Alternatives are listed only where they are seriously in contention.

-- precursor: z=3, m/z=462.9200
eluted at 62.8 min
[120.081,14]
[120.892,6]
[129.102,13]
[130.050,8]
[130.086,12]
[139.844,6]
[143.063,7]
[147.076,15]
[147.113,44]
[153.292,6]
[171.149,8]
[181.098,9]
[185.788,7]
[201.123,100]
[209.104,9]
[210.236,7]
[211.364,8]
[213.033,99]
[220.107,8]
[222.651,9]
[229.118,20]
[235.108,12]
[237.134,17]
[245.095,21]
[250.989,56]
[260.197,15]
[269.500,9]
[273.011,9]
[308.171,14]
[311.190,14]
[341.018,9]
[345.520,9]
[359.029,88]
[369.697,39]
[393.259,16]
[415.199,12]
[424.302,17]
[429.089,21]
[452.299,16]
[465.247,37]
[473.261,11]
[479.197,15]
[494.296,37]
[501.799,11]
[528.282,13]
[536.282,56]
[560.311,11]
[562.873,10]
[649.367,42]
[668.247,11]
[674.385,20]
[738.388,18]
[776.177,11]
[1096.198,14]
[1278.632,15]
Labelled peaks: {"y1-H2O+": 129.102, "y1-NH3+": 130.086, "y1+": 147.113, "a2+": 201.123, "b2+": 229.118, "y2+": 260.197, "internal VHA": 308.171, "y6++": 369.697, "b4+": 465.247, "internal PM(ox)YA": 479.197, "y4+": 494.296, "b5+": 536.282, "b6+": 649.367, "y6-CH4SO+": 674.385, "y6+": 738.388}
Peptide matches:
1. DLVHAIPM(ox)YAIK (0.99)
PTMs: oxidation on M8
Chemical formula: C64H103N15O17S
Calculated monoisotopic mass: 1385.7377 Da
Intensity explained: 42%
Bond coverage: 7 of 11
Source protein: Aconitate hydratase B (THSYN_10410, A0A2K8U8E1)
Precursor neutral mass: 1385.738 Da

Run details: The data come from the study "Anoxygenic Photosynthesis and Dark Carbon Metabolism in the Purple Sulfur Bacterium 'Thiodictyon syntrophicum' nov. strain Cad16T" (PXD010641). Species of origin: Candidatus Thiodictyon syntrophicum str. Cad16. The digestion used trypsin. The spectra come from Q Exactive, and fragmentation was by HCD.